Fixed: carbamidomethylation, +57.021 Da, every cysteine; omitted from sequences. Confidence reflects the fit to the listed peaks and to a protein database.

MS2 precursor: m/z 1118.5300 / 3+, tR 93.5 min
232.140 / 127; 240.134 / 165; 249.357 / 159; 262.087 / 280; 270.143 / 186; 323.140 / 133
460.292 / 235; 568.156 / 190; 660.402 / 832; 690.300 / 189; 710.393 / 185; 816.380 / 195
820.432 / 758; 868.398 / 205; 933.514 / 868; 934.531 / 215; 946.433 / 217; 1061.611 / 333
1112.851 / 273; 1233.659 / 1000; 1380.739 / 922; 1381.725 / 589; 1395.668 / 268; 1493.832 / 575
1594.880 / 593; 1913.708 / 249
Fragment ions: y4 (460.292) | y6 (660.402) | y7 (820.432) | y8 (933.514) | y9 (1061.611) | y11 (1233.659) | y12 (1380.739) | y13 (1493.832) | y14 (1594.880) | prec-NH3+++ (1112.851) | int. CT (262.087)
Interpretation: (carb)-CVADESAENCDKSLHTLFGDKLCTVATLR
Chance of being right: 90%
Modifications: carbamylation on the N-terminus
Molecular formula: C138H225N41O50S3
Precursor error: +5.8 ppm
Share of listed intensity explained: 67%
Organism: Homo sapiens
Measured neutral mass: 3352.568 Da
Order taken from the database: C1-H15, G19-D20, T24-V25, A26-R29

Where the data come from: Organism of origin: Homo sapiens. Sample details: material: lymph node metastasis tissue; clinical group: metastatic melanoma; extract: tryptic peptides, SCX fractionated; method: nano-LC C18, Q Exactive top10 DDA; fraction: SCX fraction 500 mM KCl. Note that fragmentation was by HCD.